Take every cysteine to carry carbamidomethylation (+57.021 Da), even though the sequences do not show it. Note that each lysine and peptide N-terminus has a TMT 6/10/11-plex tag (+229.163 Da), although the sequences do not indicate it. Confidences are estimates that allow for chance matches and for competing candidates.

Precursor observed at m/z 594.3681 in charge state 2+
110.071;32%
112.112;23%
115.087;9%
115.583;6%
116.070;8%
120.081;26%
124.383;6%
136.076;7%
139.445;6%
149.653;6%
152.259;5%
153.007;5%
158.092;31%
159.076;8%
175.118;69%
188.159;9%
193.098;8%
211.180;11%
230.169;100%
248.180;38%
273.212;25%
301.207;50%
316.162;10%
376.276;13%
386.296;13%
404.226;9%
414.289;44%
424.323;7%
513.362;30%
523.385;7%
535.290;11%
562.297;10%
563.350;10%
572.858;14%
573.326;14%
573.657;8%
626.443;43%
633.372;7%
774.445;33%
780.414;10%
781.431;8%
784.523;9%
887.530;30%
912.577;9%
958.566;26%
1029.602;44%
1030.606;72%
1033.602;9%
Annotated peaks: intact tag at 230.17 | y1 at 175.12 | b1 at 301.21 | b2 at 414.29 | b4 at 626.44 | y8 at 774.45 | y1-NH3 at 158.09 | b3 at 513.36 | y9 at 887.53 | a1 at 273.21 | a2 at 386.30 | y3-NH3 at 316.16 | y6 at 562.30 | b6 at 784.52 | b8 at 912.58 | y4 at 404.23 | int. TG at 159.08
First choice: AIVLTGAGTR
Assignment confidence: 0.99
PTMs: only the fixed ones
Molecular formula: C49[13C]4H95N14[15N]O15
Calculated mass: 1186.7237 Da
Precursor error: -1.7 ppm
Explained intensity: 53%
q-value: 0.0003
Residues the ladder does not order: T5-G6, A7-G8

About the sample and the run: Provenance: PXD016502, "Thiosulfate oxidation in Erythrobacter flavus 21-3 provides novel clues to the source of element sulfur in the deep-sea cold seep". Species sampled: Qipengyuania flava. Digestion protease: trypsin. Acquisition: HCD on Q Exactive Plus.